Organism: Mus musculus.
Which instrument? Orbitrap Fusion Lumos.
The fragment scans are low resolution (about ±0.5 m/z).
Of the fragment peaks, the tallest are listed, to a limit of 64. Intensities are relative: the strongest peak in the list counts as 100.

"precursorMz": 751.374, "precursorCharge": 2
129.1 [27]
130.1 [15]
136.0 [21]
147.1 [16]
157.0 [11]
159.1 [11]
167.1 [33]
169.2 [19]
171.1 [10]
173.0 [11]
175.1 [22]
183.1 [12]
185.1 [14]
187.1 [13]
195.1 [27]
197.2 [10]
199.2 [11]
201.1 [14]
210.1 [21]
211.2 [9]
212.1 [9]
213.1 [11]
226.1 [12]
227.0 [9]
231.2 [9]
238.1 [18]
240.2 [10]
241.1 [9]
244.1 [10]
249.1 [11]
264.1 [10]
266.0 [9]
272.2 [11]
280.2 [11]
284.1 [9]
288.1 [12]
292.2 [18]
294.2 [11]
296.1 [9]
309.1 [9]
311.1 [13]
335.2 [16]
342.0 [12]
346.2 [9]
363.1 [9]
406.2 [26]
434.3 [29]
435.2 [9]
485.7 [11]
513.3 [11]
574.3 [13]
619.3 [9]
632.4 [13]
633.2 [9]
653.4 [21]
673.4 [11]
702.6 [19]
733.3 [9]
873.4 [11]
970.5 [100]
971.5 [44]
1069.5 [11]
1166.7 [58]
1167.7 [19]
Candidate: AS[Phospho]PPVPSLVGTSGPR (99%)
Modifications: phosphorylation on S2; Calculated mass: 1500.7338 Da; Bonds covered: 9 of 14; From protein: Delphilin (Grid2ip, Q0QWG9); Protein positions: 571-585; Order taken from the database: A1-S2, S7-L8, G10-G13
Interpreted peaks: y1 at 175.1, b3-H3PO4 at 238.1, y2 at 272.2, y3-H2O at 311.1, b4-H3PO4 at 335.2, b5-H3PO4 at 434.3, b5-H3PO4 13C at 435.2, y6 at 574.3, y13^2 at 632.4, y7 at 673.4, p-H3PO4^2 at 702.6, y9 at 873.4, y10 at 970.5, y10 13C at 971.5, y11 at 1069.5, y12 at 1166.7, y12 13C at 1167.7